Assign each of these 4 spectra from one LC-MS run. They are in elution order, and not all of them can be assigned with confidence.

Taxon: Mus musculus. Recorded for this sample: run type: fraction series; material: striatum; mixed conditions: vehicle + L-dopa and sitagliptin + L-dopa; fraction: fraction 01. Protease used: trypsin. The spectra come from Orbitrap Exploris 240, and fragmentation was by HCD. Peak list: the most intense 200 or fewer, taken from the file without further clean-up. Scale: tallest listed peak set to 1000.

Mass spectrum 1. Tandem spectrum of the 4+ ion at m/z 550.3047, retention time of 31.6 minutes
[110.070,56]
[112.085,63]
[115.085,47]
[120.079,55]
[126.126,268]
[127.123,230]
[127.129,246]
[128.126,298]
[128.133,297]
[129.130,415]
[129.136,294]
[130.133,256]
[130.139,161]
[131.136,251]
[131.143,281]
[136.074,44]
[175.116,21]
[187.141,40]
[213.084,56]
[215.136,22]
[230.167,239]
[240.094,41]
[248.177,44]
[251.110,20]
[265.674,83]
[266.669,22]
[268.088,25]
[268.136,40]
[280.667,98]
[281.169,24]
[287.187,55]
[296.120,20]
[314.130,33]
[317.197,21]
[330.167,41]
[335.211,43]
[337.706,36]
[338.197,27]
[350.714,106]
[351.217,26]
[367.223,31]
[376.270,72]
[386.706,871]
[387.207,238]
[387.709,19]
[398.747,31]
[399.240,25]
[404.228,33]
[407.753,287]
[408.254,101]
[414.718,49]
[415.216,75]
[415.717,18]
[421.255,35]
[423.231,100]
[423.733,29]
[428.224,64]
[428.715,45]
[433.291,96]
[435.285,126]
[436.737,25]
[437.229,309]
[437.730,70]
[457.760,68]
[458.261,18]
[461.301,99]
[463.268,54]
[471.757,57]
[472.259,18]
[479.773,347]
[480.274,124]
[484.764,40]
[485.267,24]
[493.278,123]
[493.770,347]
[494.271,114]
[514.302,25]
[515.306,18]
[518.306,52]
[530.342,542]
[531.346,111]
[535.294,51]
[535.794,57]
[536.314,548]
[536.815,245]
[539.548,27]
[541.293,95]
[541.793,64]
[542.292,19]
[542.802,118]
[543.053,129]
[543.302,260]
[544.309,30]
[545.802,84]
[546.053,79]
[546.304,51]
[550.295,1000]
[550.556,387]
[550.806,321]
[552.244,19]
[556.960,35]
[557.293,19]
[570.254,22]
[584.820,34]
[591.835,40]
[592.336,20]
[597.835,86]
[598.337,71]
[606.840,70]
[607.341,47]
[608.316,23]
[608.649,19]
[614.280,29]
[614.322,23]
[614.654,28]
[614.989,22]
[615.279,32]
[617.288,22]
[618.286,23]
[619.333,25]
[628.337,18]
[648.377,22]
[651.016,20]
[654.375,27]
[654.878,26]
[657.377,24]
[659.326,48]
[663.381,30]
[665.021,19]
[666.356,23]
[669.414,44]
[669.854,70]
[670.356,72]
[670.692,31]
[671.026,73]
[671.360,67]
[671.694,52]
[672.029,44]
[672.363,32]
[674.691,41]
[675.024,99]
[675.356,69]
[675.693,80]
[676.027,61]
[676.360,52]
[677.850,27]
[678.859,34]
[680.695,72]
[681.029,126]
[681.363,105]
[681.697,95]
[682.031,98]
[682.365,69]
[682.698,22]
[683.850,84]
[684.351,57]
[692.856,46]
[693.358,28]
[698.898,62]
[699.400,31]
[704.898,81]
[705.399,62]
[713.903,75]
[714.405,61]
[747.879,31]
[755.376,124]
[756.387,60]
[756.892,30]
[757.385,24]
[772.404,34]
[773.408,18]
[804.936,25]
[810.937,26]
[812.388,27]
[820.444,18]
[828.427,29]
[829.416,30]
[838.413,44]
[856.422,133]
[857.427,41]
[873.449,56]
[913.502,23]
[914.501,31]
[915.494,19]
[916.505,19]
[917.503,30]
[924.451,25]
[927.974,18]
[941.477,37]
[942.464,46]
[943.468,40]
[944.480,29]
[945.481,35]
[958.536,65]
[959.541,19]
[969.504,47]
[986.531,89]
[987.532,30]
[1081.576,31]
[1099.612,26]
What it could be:
1) (tmt)-SSRPDTLLS(-h2o)SEQRPGK(tmt): 0.55
2) (tmt)-SSRPDTLLSSE(-h2o)QRPGK(tmt): 0.20
3) (tmt)-SSRPDTLLSS(-h2o)EQRPGK(tmt): 0.10
These differ only in where the modification sits.
Protein match: Microtubule-associated protein 1A (Map1a, Q9QYR6)
Taxon: Mus musculus
Precursor neutral mass: 2197.190 Da
Matched peaks (best match):
386.706 → b5++
530.342 → y3+
129.130 → reporter ion
493.770 → b7++
437.229 → b6++
128.126 → reporter ion
128.133 → reporter ion
129.136 → reporter ion
407.753 → y5++
131.143 → reporter ion
126.126 → reporter ion
543.302 → b3-NH3+
130.133 → reporter ion
131.136 → reporter ion
127.129 → reporter ion
230.167 → whole tag
387.207 → b5++ M+1
127.123 → reporter ion
130.139 → reporter ion
856.422 → b6-NH3+
755.376 → b5-NH3+
494.271 → b7++ M+1
531.346 → y3+ M+1
408.254 → y5++ M+1
280.667 → b3++
433.291 → y2+
541.293 → y8-H2O++
986.531 → b7+
597.835 → y9-H2O++
545.802 → p-H2O++++
683.850 → b11-H2O++
265.674 → y3++
704.898 → y11-H2O++
546.053 → p-NH3++++
713.903 → y11++
376.270 → y1+
598.337 → y9-H2O++ M+1
606.840 → y9++
437.730 → b6++ M+1
958.536 → a7+
428.224 → b6-H2O++
541.793 → y8-H2O++ M+1
112.085 → immonium R-NH3
705.399 → y11-H2O++ M+1
714.405 → y11++ M+1
684.351 → b11-H2O++ M+1
213.084 → int. PD
873.449 → b6+
463.268 → y6-H2O++
546.304 → p-NH3++++ M+1
607.341 → y9++ M+1
969.504 → b7-NH3+
692.856 → b11++
428.715 → b6-NH3++
669.414 → y4-NH3+
335.211 → y4-NH3++
857.427 → b6-NH3+ M+1
484.764 → b7-H2O++
187.141 → int. TL-CO
556.960 → b13+++
584.820 → b9++
772.404 → b5+
314.130 → int. PDT
404.228 → b2+
747.879 → b12-H2O++
1081.576 → y8-H2O+
544.309 → b3-NH3+ M+1
663.381 → y10++
987.532 → b7+ M+1
693.358 → b11++ M+1
654.375 → y10-H2O++
1099.612 → b8+
810.937 → y13-H2O++
654.878 → y10-H2O++ M+1
619.333 → b10-H2O++
399.240 → y5-NH3++
485.267 → b7-H2O++ M+1
281.169 → b3++ M+1
657.377 → b4+
608.316 → b15+++
215.136 → int. TL
317.197 → b1+
296.120 → int. PDT-H2O
557.293 → b13+++ M+1
387.709 → b5++ M+2
608.649 → b15+++ M+1
542.292 → y8-H2O++ M+2
959.541 → a7+ M+1
628.337 → b10++
773.408 → b5+ M+1

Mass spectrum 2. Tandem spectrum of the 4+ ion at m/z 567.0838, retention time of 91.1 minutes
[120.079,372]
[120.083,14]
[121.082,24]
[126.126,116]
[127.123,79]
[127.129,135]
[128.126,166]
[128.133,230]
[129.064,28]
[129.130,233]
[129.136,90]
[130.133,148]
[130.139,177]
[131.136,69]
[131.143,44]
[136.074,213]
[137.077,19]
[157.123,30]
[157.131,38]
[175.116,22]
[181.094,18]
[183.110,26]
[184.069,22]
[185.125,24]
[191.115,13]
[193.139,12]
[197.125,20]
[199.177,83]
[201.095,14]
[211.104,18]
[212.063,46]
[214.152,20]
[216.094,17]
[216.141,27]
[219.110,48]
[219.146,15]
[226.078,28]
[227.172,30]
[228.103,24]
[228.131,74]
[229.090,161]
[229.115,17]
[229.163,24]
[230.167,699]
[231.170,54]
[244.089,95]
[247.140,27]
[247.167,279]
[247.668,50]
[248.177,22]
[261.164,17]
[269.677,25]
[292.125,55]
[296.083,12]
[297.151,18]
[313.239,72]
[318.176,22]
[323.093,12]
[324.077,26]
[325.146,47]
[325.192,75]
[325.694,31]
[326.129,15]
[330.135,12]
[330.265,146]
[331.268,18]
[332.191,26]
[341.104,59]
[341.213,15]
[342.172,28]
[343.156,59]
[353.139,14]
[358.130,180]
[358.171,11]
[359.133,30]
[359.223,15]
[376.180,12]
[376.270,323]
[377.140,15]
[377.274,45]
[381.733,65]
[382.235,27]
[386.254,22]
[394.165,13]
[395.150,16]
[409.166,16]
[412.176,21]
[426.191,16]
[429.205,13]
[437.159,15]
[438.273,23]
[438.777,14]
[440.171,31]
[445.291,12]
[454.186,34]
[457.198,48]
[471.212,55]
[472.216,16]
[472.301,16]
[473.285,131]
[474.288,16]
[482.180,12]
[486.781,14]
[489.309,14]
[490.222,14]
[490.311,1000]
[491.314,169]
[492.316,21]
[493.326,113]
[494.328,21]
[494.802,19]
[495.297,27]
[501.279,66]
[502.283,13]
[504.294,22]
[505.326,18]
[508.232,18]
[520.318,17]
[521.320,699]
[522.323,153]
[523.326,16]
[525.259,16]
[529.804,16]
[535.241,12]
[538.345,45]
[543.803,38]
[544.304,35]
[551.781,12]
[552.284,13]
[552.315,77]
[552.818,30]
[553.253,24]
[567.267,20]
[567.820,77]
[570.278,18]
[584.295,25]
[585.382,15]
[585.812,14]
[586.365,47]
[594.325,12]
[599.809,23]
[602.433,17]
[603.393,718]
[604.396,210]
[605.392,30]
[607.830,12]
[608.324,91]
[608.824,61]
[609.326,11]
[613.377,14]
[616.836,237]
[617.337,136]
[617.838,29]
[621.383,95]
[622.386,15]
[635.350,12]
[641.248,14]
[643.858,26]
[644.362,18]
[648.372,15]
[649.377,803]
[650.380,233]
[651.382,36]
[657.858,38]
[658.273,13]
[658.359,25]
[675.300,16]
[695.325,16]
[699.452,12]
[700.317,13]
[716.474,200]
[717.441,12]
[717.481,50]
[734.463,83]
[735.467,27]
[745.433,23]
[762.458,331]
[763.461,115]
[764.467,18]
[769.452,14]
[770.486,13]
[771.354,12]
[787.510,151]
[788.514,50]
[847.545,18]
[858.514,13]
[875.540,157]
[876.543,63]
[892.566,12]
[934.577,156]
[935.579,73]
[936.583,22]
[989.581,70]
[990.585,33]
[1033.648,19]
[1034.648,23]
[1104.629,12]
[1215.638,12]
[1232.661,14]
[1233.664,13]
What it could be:
1) K(tmt)YQILNNEVFAILNK(tmt): 0.85
2) (tmt)-KYQILNNEVFAILNK(tmt): 0.15
These differ only in where the modification sits.
Modifications: a TMT 6/10/11-plex tag on K1 and a TMT 6/10/11-plex tag on K15
Formula: C100[13C]8H175N23[15N]2O27
Explained intensity: 86%
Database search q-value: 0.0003
Protein match: Cytoplasmic FMR1-interacting protein 2 (Cyfip2, Q5SQX6)
Taxon: Mus musculus
Precursor neutral mass: 2264.306 Da
Matched peaks (best match):
490.311 → y2+
649.377 → b3+
603.393 → y3+
230.167 → whole tag
521.320 → b2+
120.079 → immonium F
762.458 → b4+
376.270 → y1+
616.836 → b8++
650.380 → b3+ M+1
129.130 → reporter ion
128.133 → reporter ion
136.074 → immonium Y
604.396 → y3+ M+1
716.474 → y4+
358.130 → int. NNE
130.139 → reporter ion
491.314 → y2+ M+1
128.126 → reporter ion
229.090 → int. NN
875.540 → b5+
934.577 → y6+
522.323 → b2+ M+1
787.510 → y5+
130.133 → reporter ion
330.265 → a1+
617.337 → b8++ M+1
127.129 → reporter ion
473.285 → y2-NH3+
126.126 → reporter ion
763.461 → b4+ M+1
493.326 → a2+
621.383 → a3+
244.089 → int. NE
608.324 → b8-NH3++
129.136 → reporter ion
734.463 → a4+
199.177 → int. IL-CO
127.123 → reporter ion
552.315 → b7++
325.192 → b3++
228.131 → int. LN
935.579 → y6+ M+1
989.581 → b6+
131.136 → reporter ion
381.733 → b4++
876.543 → b5+ M+1
608.824 → b8-NH3++ M+1
343.156 → int. NEV
292.125 → int. YQ
471.212 → int. LNNE
231.170 → whole tag M+1
717.481 → y4+ M+1
788.514 → y5+ M+1
219.110 → int. FA
457.198 → int. NNEV
325.146 → int. NEV-H2O
586.365 → y3-NH3+
377.274 → y1+ M+1
131.143 → reporter ion
543.803 → b7-NH3++
657.858 → b9-NH3++
157.131 → int. AI-CO
651.382 → b3+ M+2
544.304 → b7-NH3++ M+1
990.585 → b6+ M+1
325.694 → b3++ M+1
552.818 → b7++ M+1
359.133 → int. NNE M+1
227.172 → int. IL
617.838 → b8++ M+2
226.078 → int. NE-H2O
342.172 → int. LNN
735.467 → a4+ M+1
382.235 → b4++ M+1
247.140 → int. VF
495.297 → b6++
332.191 → int. FAI
658.359 → b9-NH3++ M+1
185.125 → int. AI
121.082 → immonium F M+1
438.273 → b5++
745.433 → b4-NH3+
1034.648 → y7+ M+1
504.294 → b2-NH3+
936.583 → y6+ M+2
318.176 → int. VFA
492.316 → y2+ M+2
494.328 → a2+ M+1
137.077 → immonium Y M+1
1033.648 → y7+
211.104 → int. EV-H2O
764.467 → b4+ M+2
331.268 → a1+ M+1
847.545 → a5+
261.164 → b2++
216.094 → int. NE-CO
229.115 → int. EV
474.288 → y2-NH3+ M+1
472.301 → y2-H2O+
472.216 → int. LNNE M+1
523.326 → b2+ M+2
341.213 → int. ILN
219.146 → int. VF-CO
622.386 → a3+ M+1
585.382 → y3-H2O+
486.781 → b6-NH3++
1232.661 → b8+
490.222 → int. NEVF
201.095 → int. NN-CO
438.777 → b5++ M+1
191.115 → int. FA-CO
770.486 → y5-NH3+
1233.664 → b8+ M+1
858.514 → b5-NH3+
376.180 → int. EVF
699.452 → y4-NH3+
1215.638 → b8-NH3+
607.830 → b8-H2O++
609.326 → b8-NH3++ M+2
358.171 → int. EVF-H2O

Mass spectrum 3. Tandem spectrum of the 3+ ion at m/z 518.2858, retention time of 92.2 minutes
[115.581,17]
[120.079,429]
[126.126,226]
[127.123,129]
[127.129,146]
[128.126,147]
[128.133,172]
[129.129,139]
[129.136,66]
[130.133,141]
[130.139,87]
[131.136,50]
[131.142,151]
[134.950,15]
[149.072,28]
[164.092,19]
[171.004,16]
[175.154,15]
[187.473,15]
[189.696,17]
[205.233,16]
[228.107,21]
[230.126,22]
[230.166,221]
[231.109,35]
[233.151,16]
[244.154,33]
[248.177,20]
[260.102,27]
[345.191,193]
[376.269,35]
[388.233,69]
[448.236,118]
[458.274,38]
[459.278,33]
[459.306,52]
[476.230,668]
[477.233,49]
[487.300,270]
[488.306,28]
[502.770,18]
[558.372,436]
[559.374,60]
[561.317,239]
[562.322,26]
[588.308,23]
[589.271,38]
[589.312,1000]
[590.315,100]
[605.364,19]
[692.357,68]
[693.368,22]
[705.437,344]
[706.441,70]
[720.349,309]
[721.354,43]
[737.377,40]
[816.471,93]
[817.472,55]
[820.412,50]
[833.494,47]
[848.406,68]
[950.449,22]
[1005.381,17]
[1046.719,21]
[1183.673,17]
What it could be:
1) (tmt)-DMLMQFVT(-h2o)K(tmt): 0.90
Modifications: a TMT 6/10/11-plex tag on the N-terminus, dehydration on T8 and a TMT 6/10/11-plex tag on K9
Formula: C65[13C]8H119N13[15N]2O17S2
Explained intensity: 86%
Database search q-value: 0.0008
Protein match: Dynamin-1 (Dnm1, P39053)
Taxon: Mus musculus
Precursor neutral mass: 1551.836 Da
Matched peaks:
589.312 → b3+
476.230 → b2+
558.372 → y3+
120.079 → immonium F
705.437 → y4+
720.349 → b4+
561.317 → a3+
126.126 → reporter ion
230.166 → whole tag
345.191 → b1+
128.133 → reporter ion
131.142 → reporter ion
128.126 → reporter ion
127.129 → reporter ion
130.133 → reporter ion
129.129 → reporter ion
127.123 → reporter ion
448.236 → a2+
590.315 → b3+ M+1
816.471 → y5-NH3+
130.139 → reporter ion
706.441 → y4+ M+1
692.357 → a4+
848.406 → b5+
129.136 → reporter ion
559.374 → y3+ M+1
817.472 → y5-NH3+ M+1
459.306 → y2+
131.136 → reporter ion
820.412 → a5+
477.233 → b2+ M+1
833.494 → y5+
721.354 → b4+ M+1
376.269 → y1+
260.102 → int. MQ
562.322 → a3+ M+1

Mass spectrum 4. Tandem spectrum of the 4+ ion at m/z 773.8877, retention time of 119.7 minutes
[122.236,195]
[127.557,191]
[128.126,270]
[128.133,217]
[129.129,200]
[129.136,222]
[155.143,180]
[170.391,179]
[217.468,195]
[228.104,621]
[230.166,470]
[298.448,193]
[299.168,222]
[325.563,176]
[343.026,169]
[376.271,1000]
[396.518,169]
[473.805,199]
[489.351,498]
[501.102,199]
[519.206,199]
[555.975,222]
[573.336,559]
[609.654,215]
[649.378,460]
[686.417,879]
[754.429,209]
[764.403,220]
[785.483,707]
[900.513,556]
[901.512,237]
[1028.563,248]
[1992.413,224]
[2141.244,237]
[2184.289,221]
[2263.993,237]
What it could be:
1) (tmt)-ITEIVN(deam)QLNALSSLDEDQDDC(cam)IK(tmt): 0.90
Modifications: a TMT 6/10/11-plex tag on the N-terminus, deamidation on N6, carbamidomethylation on C21 and a TMT 6/10/11-plex tag on K23
Formula: C125[13C]8H220N30[15N]2O49S
Explained intensity: 61%
Protein match: EH domain-binding protein 1 (Ehbp1, Q69ZW3)
Taxon: Mus musculus
Precursor neutral mass: 3091.522 Da
Matched peaks:
376.271 → y1+
686.417 → b4+
785.483 → b5+
573.336 → b3+
900.513 → b6+
489.351 → y2+
230.166 → whole tag
649.378 → y3+
128.126 → reporter ion
1028.563 → b7+
901.512 → b6+ M+1
129.136 → reporter ion
299.168 → int. LNA
764.403 → y4+
128.133 → reporter ion
129.129 → reporter ion